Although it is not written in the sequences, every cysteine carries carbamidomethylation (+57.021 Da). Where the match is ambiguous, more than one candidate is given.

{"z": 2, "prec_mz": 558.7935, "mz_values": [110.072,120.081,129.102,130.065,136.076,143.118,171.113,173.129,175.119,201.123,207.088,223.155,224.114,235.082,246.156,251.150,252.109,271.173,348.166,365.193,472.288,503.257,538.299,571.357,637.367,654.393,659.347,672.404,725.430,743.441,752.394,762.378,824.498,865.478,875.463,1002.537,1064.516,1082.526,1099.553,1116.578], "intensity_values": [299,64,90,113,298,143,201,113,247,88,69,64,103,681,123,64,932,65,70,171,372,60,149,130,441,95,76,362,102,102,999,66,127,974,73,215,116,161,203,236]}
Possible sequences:
* NHIDVSYLR, 99%
PTMs: none | Precursor mass error: +0.1 ppm | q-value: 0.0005 | Measured neutral mass: 1115.572 Da
Matched peaks: 175.119 [y1] | 538.299 [y4] | 637.367 [y5] | 752.394 [y6] | 865.478 [y7] | 1002.537 [y8] | 252.109 [b2] | 365.193 [b3] | 235.082 [b2-NH3] | 348.166 [b3-NH3] | 224.114 [a2] | 1116.578 [precursor] | 223.155 [int HI-CO] | 251.150 [int HI] | 110.072 [immonium H] | 136.076 [immonium Y]

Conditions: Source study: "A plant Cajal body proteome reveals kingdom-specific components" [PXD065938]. Sample: Nicotiana benthamiana. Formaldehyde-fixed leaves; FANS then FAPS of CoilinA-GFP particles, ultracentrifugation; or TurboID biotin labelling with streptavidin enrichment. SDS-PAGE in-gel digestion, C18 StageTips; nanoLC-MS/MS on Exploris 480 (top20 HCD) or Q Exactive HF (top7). Proteins were subjected to digestion with trypsin. Peaks come from MaxQuant's processed lists, in which most multiply charged fragments are given as 1+.